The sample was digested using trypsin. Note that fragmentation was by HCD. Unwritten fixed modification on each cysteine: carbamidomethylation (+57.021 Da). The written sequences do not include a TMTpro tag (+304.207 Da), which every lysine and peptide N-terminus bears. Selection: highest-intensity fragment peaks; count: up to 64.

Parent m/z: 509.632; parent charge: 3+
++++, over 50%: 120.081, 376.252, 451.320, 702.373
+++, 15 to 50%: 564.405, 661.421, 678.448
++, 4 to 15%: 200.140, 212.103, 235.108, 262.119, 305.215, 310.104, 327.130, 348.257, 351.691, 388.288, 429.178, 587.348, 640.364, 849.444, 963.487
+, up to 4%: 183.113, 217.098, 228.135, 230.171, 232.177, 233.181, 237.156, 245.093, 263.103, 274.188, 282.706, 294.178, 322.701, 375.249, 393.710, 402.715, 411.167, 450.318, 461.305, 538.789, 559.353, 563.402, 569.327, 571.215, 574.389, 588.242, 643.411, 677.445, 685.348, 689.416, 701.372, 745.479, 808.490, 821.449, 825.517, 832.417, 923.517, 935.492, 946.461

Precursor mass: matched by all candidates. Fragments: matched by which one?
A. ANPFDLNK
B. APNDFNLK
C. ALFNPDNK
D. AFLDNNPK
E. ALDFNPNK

B, i.e. APNDFNLK. Number of matched b and y ions: 5 for A, 10 for B, 2 for C, 2 for D and 3 for E.

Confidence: 0.99
Assigned peaks: 120.081 -> F immonium, 200.140 -> internal-NL-CO, 212.103 -> internal-PN, 228.135 -> internal-NL, 235.108 -> internal-DF-CO, 262.119 -> internal-FN, 263.103 -> internal-DF, 282.706 -> y2^2, 305.215 -> cleaved tag, 327.130 -> internal-PND, 348.257 -> a1, 376.252 -> b1, 451.320 -> y1, 559.353 -> a3, 564.405 -> y2, 587.348 -> b3, 588.242 -> internal-PNDFN, 661.421 -> y3-NH3, 678.448 -> y3, 685.348 -> b4-NH3, 702.373 -> b4, 808.490 -> y4-NH3, 821.449 -> a5, 825.517 -> y4, 832.417 -> b5-NH3, 849.444 -> b5, 923.517 -> y5-NH3, 935.492 -> a6, 946.461 -> b6-NH3, 963.487 -> b6